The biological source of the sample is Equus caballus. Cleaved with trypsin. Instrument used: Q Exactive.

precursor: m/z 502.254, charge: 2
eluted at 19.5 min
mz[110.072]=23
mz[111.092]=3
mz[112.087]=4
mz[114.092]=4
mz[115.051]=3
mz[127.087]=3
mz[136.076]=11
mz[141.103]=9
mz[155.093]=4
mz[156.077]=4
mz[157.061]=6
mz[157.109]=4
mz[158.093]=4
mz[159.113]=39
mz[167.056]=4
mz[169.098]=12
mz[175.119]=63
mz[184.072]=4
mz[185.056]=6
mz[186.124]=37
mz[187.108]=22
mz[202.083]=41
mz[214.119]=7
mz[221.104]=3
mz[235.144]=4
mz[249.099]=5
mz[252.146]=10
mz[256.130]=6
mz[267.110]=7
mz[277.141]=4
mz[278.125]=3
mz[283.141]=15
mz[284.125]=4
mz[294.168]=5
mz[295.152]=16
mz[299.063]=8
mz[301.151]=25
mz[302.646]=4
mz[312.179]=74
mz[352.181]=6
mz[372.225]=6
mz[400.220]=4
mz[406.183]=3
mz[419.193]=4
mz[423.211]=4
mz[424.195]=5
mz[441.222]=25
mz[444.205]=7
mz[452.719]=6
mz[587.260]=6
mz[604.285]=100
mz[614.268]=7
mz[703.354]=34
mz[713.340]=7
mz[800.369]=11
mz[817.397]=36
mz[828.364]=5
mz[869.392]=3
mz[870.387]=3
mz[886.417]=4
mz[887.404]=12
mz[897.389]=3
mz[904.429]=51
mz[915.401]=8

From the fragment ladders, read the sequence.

The precursor ion (m/z 502.254, charge 2+) has a neutral mass of 1002.493 Da.

We read the y series from the C-terminus, starting from water plus a proton (19.018):
y1 175.119: +156.101 = R
y2 312.179: +137.060 = H
y3 441.222: +129.043 = E
y4 604.285: +163.063 = Y
y5 703.354: +99.069 = V
y6 817.397: +114.043 = N
y7 904.429: +87.032 = S
End of the y ladder to MH+: 99.07 = V

We read the b series from the N-terminus, starting from a proton (1.007):
b2 187.108: +186.101 = maybe S + V; order not shown
b3 301.151: +114.043 = N
b4 400.220: +99.069 = V

The matching sequence is VSNVYEHR, which has a calculated mass of 1002.488 Da.

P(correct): 0.99
Annotation: y(1) at 175.12, y(2) at 312.18, y(3) at 441.22, y(4) at 604.29, y(4)(2+) at 302.65, y(5) at 703.35, y(5)(2+) at 352.18, y(6) at 817.40, y(7) at 904.43, y(7)(2+) at 452.72, b(2) at 187.11, b(3) at 301.15, b(4) at 400.22, y(1)-H2O at 157.11, y(1)-NH3 at 158.09, y(2)-H2O at 294.17, y(2)-NH3 at 295.15, y(3)-H2O at 423.21, y(3)-NH3 at 424.20, y(4)-NH3 at 587.26, y(6)-NH3 at 800.37, y(7)-H2O at 886.42, y(7)-NH3 at 887.40, y(7)-NH3(2+) at 444.21, b(2)-H2O at 169.10, b(3)-H2O at 283.14, b(3)-NH3 at 284.13, a(2) at 159.11, a(4) at 372.23, SN-H2O internal at 184.07, NV-CO internal at 186.12, SN internal at 202.08, NV internal at 214.12, EH-H2O internal at 249.10, EH internal at 267.11, immonium H at 110.07, immonium R-NH3 at 112.09, immonium Y at 136.08